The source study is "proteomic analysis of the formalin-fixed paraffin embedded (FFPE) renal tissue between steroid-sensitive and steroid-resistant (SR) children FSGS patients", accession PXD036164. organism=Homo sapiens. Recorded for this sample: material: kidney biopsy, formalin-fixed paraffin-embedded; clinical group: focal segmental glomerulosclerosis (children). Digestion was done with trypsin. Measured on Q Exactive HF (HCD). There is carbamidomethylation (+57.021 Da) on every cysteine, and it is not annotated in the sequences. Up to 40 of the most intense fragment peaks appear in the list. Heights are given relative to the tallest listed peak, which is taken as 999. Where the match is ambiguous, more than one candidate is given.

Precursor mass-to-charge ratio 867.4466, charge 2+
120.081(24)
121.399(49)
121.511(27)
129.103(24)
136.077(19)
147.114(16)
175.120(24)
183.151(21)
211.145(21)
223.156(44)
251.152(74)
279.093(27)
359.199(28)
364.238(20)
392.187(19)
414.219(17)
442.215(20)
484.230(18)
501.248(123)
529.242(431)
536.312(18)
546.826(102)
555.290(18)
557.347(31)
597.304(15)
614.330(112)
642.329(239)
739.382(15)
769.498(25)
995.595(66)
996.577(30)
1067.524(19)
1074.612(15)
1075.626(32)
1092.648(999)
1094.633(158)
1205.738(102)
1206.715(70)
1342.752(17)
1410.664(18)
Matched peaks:
147.114: y_1 +K
359.199: y_3 +PD
1067.524: y_9
1410.664: y_12 +DDL
211.145: b_2 +IP
129.103: y_1-18
183.151: a_2
136.077: Y immonium
Likeliest peptide: IPIDDLTMVVYDPDK, high
Mods: none
Share of listed intensity explained: 5%
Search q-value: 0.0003
Species: Homo sapiens
Residues whose order the peaks leave open: I1-P2, D4-L6, T7-D12, P13-D14
Probable co-eluting peptide: DYLHLPPEIVPATLR, 2+, precursor 867.49. Ions: y_1 175.120, b_3 392.187, y_5 557.347, b_5 642.329, b_6 739.382, y_7 769.498, y_9 995.595, y_10 1092.648, y_11 1205.738